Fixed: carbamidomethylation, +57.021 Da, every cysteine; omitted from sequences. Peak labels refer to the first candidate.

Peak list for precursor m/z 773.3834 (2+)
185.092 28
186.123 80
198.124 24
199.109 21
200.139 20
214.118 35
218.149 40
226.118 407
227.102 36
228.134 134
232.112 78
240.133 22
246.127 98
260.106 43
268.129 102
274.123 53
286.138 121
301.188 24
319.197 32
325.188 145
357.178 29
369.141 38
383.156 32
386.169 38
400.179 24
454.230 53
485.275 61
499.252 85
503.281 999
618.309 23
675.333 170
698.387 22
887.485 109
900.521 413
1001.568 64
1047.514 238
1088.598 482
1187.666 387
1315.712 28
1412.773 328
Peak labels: 200.139 (y2-H2O+); 218.149 (y2+); 268.129 (b3-H2O+); 286.138 (b3+); 301.188 (y3-H2O+); 319.197 (y3+); 357.178 (int. PSTA); 383.156 (b4-NH3+); 400.179 (b4+); 485.275 (y5-H2O+); 499.252 (b5+); 503.281 (y5+); 618.309 (y6+); 675.333 (y7+); 887.485 (y9+); 1047.514 (y10+)
Top candidate: GDINVCIVGDPSTAK
Reliability: 99%
Alternatives: none close
Modifications: only the fixed ones
Calculated monoisotopic mass: 1544.7505 Da
Share of listed intensity explained: 41%
Cleavages seen: 9 of 14
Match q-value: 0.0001
Protein: DNA replication licensing factor MCM6 (MCM6, Q14566)
Protein positions: 388-402
Taxon: Homo sapiens
Neutral mass: 1544.752 Da
Order not fixed by the main ion series: G1-I3, I7-V8, P11-S12, A14-K15

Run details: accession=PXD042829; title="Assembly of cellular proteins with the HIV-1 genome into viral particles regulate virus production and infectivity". Sample: Homo sapiens. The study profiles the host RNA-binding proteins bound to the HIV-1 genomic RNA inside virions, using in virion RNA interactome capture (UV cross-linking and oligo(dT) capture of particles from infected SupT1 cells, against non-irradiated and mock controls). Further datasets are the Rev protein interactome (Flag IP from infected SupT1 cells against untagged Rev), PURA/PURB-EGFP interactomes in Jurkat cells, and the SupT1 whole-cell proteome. Recorded for this sample: strain: SupT1; material: Flag immunoprecipitate from cell lysate. Cleaved with trypsin. For these measurements the instrument was Q Exactive. Processing: isotope clusters collapsed and converted to charge 1; other peaks left as measured.